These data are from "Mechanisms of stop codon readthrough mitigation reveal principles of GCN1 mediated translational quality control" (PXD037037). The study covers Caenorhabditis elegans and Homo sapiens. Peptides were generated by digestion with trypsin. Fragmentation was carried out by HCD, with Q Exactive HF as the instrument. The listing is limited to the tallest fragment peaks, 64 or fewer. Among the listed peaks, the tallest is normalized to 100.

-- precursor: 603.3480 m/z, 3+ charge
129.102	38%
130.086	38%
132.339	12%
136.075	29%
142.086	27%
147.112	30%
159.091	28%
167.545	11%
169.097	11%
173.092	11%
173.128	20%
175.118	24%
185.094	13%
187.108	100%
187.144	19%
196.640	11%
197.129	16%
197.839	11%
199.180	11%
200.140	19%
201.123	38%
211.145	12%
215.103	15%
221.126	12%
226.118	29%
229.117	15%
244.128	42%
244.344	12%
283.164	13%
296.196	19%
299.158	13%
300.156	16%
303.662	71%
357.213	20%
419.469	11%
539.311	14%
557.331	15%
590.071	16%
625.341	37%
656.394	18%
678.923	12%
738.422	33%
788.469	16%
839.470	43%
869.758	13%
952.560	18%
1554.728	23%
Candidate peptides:
1) GK[Carboxymethyl]ISIVEALTLLNNHK (75%)
Explained peaks: y1-H2O at 129.102, y1-NH3 at 130.086, y1 at 147.112, b2-H2O at 226.118, b2 at 244.128, internal-VEA at 300.156, b3 at 357.213, b5-H2O at 539.311, b5 at 557.331, y5 at 625.341, b6 at 656.394, y6 at 738.422, y7 at 839.470, y8 at 952.560